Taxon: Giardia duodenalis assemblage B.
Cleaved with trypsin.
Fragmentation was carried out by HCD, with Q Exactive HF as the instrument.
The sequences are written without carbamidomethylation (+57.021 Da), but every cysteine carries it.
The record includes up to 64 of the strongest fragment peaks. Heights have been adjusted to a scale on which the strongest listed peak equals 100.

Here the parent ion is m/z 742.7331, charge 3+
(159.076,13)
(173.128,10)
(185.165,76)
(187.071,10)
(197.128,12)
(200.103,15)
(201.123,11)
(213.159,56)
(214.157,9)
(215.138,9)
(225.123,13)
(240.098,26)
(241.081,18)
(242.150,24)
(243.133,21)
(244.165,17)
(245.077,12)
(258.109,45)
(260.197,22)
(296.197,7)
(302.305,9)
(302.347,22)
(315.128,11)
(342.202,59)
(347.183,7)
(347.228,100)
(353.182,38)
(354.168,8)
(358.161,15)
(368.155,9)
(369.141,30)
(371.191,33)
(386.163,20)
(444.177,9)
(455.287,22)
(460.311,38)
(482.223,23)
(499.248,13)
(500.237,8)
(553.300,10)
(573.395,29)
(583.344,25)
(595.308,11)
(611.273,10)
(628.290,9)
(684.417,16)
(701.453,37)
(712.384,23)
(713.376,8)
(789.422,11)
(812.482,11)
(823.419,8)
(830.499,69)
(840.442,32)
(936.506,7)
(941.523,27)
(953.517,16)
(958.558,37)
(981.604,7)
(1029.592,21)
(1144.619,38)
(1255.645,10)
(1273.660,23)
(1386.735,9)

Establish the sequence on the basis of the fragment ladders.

Since the precursor at m/z 742.7331 has charge 3+, its neutral mass is 2225.177 Da.

The y-ion series, read from the C-terminus, with a start of 19.018 (water plus a proton):
y2 260.197: +241.179 = a gap that may be K + L/I (this step gives no order)
y3 347.228: +87.031 = S
y4 460.311: +113.083 = L/I
y5 573.395: +113.084 = L/I
y6 701.453: +128.058 = Q
y7 830.499: +129.046 = E
y8 958.558: +128.059 = Q
y9 1029.592: +71.034 = A
y10 1144.619: +115.027 = D
y11 1273.660: +129.041 = E
y12 1386.735: +113.075 = L/I
From the last y ion up to MH+: 839.45 = a gap (residues unknown)

b series, read from the N-terminus, starting from a proton (1.007):
b2 213.159: +212.152 = a gap that may be L/I + V (this step gives no order)
b3 342.202: +129.043 = E
b4 455.287: +113.085 = L/I
b5 583.344: +128.057 = Q
b6 712.384: +129.040 = E
b7 840.442: +128.058 = Q
b8 953.517: +113.075 = L/I

Partial sequence: <212.152>ELQEQLEDAQEQLLS<241.179>. L = Leu or Ile.

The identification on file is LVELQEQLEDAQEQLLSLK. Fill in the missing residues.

LV weighs 212.152, for the gap of 212.152.
LK weighs 241.179, for the gap of 241.179.
The whole peptide comes to 2225.179 Da, against 2225.177 measured.

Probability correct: 0.99
Peak labels:
| m/z | ion |
|---|---|
| 260.197 | y2 |
| 347.228 | y3 |
| 460.311 | y4 |
| 573.395 | y5 |
| 701.453 | y6 |
| 830.499 | y7 |
| 958.558 | y8 |
| 1029.592 | y9 |
| 1144.619 | y10 |
| 1273.660 | y11 |
| 1386.735 | y12 |
| 213.159 | b2 |
| 342.202 | b3 |
| 455.287 | b4 |
| 583.344 | b5 |
| 712.384 | b6 |
| 840.442 | b7 |
| 953.517 | b8 |
| 812.482 | y7-H2O |
| 941.523 | y8-NH3 |
| 1255.645 | y11-H2O |
| 823.419 | b7-NH3 |
| 936.506 | b8-NH3 |
| 185.165 | a2 |
| 159.076 | int. DA-CO |
| 173.128 | int. LS-CO |
| 187.071 | int. DA |
| 200.103 | int. AQ |
| 201.123 | int. LS |
| 215.138 | int. EL-CO |
| 225.123 | int. EL-H2O |
| 240.098 | int. QE-H2O |
| 242.150 | int. LQ |
| 243.133 | int. EL |
| 245.077 | int. ED |
| 258.109 | int. QE |
| 315.128 | int. DAQ |
| 353.182 | int. ELQ-H2O |
| 358.161 | int. LED |
| 368.155 | int. QEQ-H2O |
| 371.191 | int. ELQ |
| 386.163 | int. QEQ |
| 499.248 | int. LQEQ |
| 500.237 | int. ELQE |